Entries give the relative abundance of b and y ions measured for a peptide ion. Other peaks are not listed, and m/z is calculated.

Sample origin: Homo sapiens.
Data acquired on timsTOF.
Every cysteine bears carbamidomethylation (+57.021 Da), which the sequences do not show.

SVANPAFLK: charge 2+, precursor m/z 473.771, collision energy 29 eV
260.197|205 <y2> / 407.265|267 <y3> / 478.302|250 <y4> / 575.355|823 <y5> / 687.346|201 <b7> / 689.398|1000 <y6> / 760.435|799 <y7> / 800.430|212 <b8>

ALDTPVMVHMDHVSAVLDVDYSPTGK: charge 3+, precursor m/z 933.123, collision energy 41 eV
300.155|679 <b3> / 401.203|762 <b4> / 652.330|810 <y6> / 723.847|988 <b13^2> / 767.357|405 <y7> / 866.425|833 <y8> / 908.958|655 <b17^2> / 985.967|905 <y18^2>
1035.502|762 <y19^2> / 1094.536|524 <y10> / 1095.533|536 <b10> / 1193.605|571 <y11> / 1199.083|1000 <y22^2>

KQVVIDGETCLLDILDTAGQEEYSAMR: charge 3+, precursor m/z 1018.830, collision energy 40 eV
464.229|637 <y4> / 568.382|412 <b5> / 627.292|1000 <y5> / 679.288|657 <y12^2> / 736.377|431 <b13^2> / 756.334|529 <y6> / 792.919|647 <b14^2> / 869.473|814 <b8>
1021.527|225 <b19^2> / 1070.457|647 <y9> / 1085.557|618 <b20^2> / 1141.494|706 <y10> / 1150.078|431 <b21^2> / 1242.542|549 <y11> / 1357.569|843 <y12>